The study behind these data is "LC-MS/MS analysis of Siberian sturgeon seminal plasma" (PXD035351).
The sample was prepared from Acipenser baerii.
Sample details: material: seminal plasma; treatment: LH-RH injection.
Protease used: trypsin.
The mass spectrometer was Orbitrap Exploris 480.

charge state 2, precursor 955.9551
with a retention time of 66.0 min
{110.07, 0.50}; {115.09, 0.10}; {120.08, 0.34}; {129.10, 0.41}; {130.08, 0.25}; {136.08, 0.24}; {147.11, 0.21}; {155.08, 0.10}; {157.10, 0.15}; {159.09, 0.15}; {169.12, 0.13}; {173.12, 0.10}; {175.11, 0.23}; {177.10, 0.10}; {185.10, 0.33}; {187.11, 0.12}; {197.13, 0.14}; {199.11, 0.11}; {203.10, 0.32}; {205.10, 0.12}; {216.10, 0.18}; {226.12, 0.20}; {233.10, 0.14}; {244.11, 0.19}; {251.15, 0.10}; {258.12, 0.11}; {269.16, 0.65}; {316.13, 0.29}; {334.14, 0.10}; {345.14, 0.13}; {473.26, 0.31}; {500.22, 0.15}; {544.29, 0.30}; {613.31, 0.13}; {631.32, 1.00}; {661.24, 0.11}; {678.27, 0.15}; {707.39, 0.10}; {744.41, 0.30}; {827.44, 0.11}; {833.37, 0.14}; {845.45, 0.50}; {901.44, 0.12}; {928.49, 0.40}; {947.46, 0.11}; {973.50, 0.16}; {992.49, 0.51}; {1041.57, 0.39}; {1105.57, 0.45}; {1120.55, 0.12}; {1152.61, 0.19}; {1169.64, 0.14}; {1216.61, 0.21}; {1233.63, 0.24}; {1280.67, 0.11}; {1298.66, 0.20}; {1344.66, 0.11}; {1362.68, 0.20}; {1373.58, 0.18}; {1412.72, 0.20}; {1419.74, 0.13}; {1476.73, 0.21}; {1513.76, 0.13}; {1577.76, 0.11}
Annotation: 269.16 = y2 +HL, 473.26 = y4 +GF, 544.29 = y5 +A, 631.32 = y6 +S, 744.41 = y7 +I, 845.45 = y8 +T, 992.49 = y9 +M[+15.9949], 1105.57 = y10 +L, 1233.63 = y11 +Q, 1362.68 = y12 +E, 1476.73 = y13 +N, 1577.76 = y14 +T, 203.10 = b2 +TT, 334.14 = b3 +M, 678.27 = b6 +TNE, 251.15 = y2-H2O, 613.31 = y6-H2O, 827.44 = y8-H2O, 928.49 = y9-CH4SO, 1041.57 = y10-CH4SO, 1216.61 = y11-NH3, 1344.66 = y12-H2O, 1412.72 = y13-CH4SO, 1513.76 = y14-CH4SO, 316.13 = b3-H2O, 661.24 = b6-NH3, 175.11 = a2, 177.10 = internal GF-CO, 205.10 = internal GF, 345.14 = internal TNE, 110.07 = immonium H, 120.08 = immonium F
Candidate sequences:
* TTMTNEQLM[+15.9949]TISAGFHL: near certain
Chemical formula: C81H131N21O28S2
Monoisotopic mass: 1909.8914 Da
Matched intensity: 63%
Bonds covered: 13 of 16
From protein: Serum albumin 2 (EOD39_11471, A0A662YVA5)
Residues: 601-617
Neutral mass: 1909.896 Da
Termini: one end was not made by the enzyme